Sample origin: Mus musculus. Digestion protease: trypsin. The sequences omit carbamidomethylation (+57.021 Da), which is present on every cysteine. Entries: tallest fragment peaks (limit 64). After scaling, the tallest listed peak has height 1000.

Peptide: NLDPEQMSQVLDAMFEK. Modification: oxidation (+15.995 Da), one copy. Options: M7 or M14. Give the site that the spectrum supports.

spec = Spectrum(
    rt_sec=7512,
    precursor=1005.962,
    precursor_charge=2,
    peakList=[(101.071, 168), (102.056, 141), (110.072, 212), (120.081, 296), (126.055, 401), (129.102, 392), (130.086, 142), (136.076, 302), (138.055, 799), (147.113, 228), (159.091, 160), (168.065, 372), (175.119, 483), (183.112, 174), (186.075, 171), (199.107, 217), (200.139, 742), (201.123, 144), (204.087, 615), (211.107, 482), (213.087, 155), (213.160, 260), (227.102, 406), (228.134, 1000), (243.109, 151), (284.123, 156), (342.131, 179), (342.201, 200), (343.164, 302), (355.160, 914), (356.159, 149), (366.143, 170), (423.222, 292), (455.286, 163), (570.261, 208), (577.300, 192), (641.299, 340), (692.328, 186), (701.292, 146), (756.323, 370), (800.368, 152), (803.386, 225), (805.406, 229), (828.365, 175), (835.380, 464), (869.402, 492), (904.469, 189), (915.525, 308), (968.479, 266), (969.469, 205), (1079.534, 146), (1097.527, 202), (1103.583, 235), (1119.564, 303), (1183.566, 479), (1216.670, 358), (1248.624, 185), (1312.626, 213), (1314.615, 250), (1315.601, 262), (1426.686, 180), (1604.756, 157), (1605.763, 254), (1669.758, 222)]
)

Compatible with y6 at 756.323, y7 at 869.402 and y10 at 1183.566: M14. Not compatible: M7. The modification is located at M14, i.e. NLDPEQMSQVLDAM(+15.99)FEK.

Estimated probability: 0.99
Peak annotations: {"y1": 147.113, "y3": 423.222, "y4": 570.261, "y5": 641.299, "y6": 756.323, "y7": 869.402, "y8": 968.479, "y10": 1183.566, "y11": 1314.615, "b2": 228.134, "b3": 343.164, "b7": 828.365, "y1-H2O": 129.102, "y1-NH3": 130.086, "y5-CH4SO": 577.300, "y6-CH4SO": 692.328, "y7-CH4SO": 805.406, "y10-CH4SO": 1119.564, "y14-CH4SO": 1604.756, "b2-NH3": 211.107, "a2": 200.139, "a7": 800.368, "internal DPE": 342.131, "internal PEQ": 355.160, "internal PEQMSQ": 701.292, "immonium Q": 101.071, "immonium E": 102.056, "immonium F": 120.081, "y14-CH4SO isotope": 1605.763}